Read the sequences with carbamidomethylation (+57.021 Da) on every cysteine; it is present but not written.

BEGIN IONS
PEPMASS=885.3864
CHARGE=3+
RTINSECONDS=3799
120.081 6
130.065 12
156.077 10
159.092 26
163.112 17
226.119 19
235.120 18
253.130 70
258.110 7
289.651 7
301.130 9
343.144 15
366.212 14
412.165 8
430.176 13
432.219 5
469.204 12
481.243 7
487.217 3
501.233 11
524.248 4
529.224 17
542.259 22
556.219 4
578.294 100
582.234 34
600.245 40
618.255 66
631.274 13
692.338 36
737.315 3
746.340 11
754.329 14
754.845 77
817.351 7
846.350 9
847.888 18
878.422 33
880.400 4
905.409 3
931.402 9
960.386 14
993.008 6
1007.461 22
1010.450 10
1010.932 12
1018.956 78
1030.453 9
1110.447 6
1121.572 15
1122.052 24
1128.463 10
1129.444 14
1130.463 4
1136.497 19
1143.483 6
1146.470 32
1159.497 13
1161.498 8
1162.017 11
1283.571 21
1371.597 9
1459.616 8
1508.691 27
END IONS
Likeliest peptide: STSGPGMPMNWPQFEEWNPDLPH (high)
Modifications: none | Calculated monoisotopic mass: 2653.1366 Da | Protein match: Protein kinase C and casein kinase substrate in neurons protein 1 (PACSIN1, Q9BY11) | Protein positions: 289-311 | Organism: Homo sapiens | Observed mass: 2653.137 Da | Order not shown by the fragments: S1-G4, P5-G6, P8-M9, P12-Q13
Labelled peaks:
578.294,y5
1018.956,y16^2
754.845,y12^2
253.130,y2
618.255,b7
600.245,b7-H2O
692.338,y6
878.422,y7
1146.470,b11
1508.691,y12
159.092,immonium W
1007.461,y8
1283.571,y10
226.119,int PQ
1136.497,y9
235.120,y2-H2O
847.888,y13^2
529.224,int PMNW
343.144,int PMN
366.212,y3
1129.444,b11-NH3
960.386,b10
430.176,int EWN
631.274,int PQFEE
469.204,b6-H2O
746.340,y12-NH3^2
1128.463,b11-H2O
156.077,y1
1010.450,y16-NH3^2
846.350,b9
1371.597,b13
301.130,int NW
412.165,int EWN-H2O
1161.498,y19^2
258.110,b3-H2O
289.651,y5^2
481.243,y4
817.351,int PQFEEW
120.081,immonium F
487.217,b6

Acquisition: Species: Homo sapiens. The fragmentation method was HCD.